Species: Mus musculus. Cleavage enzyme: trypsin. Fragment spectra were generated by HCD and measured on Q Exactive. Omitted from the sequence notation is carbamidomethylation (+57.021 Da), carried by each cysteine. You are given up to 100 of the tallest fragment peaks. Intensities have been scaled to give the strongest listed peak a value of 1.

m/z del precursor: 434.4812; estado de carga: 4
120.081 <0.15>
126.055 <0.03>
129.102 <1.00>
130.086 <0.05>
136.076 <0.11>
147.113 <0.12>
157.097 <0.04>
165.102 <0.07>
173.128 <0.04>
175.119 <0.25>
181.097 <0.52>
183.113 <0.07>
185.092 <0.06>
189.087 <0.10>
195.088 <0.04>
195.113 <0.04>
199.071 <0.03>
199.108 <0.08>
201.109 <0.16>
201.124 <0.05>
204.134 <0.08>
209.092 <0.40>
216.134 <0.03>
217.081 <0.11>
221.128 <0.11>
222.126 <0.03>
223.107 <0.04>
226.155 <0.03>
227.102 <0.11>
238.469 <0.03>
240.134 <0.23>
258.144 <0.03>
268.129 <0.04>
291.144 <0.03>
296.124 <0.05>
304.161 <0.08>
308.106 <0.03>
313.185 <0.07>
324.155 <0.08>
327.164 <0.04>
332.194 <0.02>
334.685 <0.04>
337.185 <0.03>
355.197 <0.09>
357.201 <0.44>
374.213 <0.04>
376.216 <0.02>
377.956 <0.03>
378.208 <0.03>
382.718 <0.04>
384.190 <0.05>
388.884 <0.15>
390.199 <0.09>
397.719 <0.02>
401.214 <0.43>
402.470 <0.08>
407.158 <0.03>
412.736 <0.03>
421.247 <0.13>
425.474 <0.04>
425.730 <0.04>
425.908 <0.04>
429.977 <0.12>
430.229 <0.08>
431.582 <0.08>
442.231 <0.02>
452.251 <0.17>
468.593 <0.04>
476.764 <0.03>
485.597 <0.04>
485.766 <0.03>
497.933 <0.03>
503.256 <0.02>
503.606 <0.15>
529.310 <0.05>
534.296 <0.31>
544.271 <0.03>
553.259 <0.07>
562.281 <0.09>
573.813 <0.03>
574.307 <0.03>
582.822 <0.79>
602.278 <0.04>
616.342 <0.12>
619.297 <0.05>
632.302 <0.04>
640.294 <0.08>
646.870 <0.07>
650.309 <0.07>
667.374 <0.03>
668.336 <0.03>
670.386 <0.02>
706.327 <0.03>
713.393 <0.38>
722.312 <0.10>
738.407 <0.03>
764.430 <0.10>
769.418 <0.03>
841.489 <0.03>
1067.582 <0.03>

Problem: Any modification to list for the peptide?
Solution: No reportable modification.

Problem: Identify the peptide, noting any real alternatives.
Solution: EPSEKPPEKPSKPER
Estimated confidence: 99%

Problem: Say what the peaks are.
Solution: 157.097 -> int PS-CO, 175.119 -> y1, 185.092 -> int PS, 189.087 -> int SE-CO, 195.113 -> int PP, 199.071 -> int SE-H2O, 199.108 -> a2, 201.109 -> y3^2+, 209.092 -> b2-H2O, 216.134 -> int SK, 217.081 -> int SE, 226.155 -> int KP, 227.102 -> b2, 238.469 -> y6^3+, 240.134 -> int EK-H2O, 258.144 -> int EK, 296.124 -> b3-H2O, 304.161 -> y2, 313.185 -> int KPS, 324.155 -> int PPE, 337.185 -> int EKP-H2O, 355.197 -> int EKP, 357.201 -> y6^2+, 377.956 -> y13^4+, 378.208 -> y13^4+ M+1, 384.190 -> y3-NH3, 388.884 -> y10^3+, 401.214 -> y3, 412.736 -> y7-NH3^2+, 421.247 -> y7^2+, 429.977 -> prec-H2O^4+, 430.229 -> prec-H2O^4+ M+1, 431.582 -> y11^3+, 442.231 -> int PSEK, 452.251 -> int EKPP, 476.764 -> y8-H2O^2+, 485.766 -> y8^2+, 503.606 -> y13^3+, 529.310 -> y4, 534.296 -> y9^2+, 553.259 -> b5-H2O, 573.813 -> y10-H2O^2+, 574.307 -> y10-NH3^2+, 582.822 -> y10^2+, 616.342 -> y5, 646.870 -> y11^2+, 650.309 -> b6-H2O, 667.374 -> int PEKPSK, 713.393 -> y6, 841.489 -> y7, 1067.582 -> y9